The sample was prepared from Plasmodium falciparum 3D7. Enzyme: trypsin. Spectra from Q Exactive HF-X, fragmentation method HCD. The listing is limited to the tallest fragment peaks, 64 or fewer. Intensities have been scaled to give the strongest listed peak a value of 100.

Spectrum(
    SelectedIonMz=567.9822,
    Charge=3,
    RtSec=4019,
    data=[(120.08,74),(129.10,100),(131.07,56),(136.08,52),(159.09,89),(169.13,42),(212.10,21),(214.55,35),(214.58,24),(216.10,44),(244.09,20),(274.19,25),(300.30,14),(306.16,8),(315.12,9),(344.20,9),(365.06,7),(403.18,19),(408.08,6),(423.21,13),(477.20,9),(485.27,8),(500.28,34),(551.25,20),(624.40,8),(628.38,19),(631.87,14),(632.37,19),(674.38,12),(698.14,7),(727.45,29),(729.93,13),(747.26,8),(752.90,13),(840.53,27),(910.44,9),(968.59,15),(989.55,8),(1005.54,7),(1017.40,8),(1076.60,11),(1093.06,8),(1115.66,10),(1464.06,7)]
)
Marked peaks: 274.19 y2 +VR, 500.28 y4 +PE, 628.38 y5 +K, 727.45 y6 +V, 840.53 y7 +I, 968.59 y8 +Q, 1115.66 y9 +F, 631.87 y10++ +F, 729.93 y12++ +PV, 244.09 b2 +NE, 216.10 a2, 344.20 int(PVF), 120.08 imm F
Top candidate: NEPVFFQIVKPEVR - near certain, 99%
Modifications: none
Monoisotopic mass: 1700.9250 Da
Mass error: -0.1 ppm
Intensity explained: 33%
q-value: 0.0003
From protein: CDT1-like protein, putative (PF3D7_1343300, A0A5K1K996)
Taxon: Plasmodium falciparum
Order not fixed by the main ion series: N1-E2, P3-V4, P11-E12, V13-R14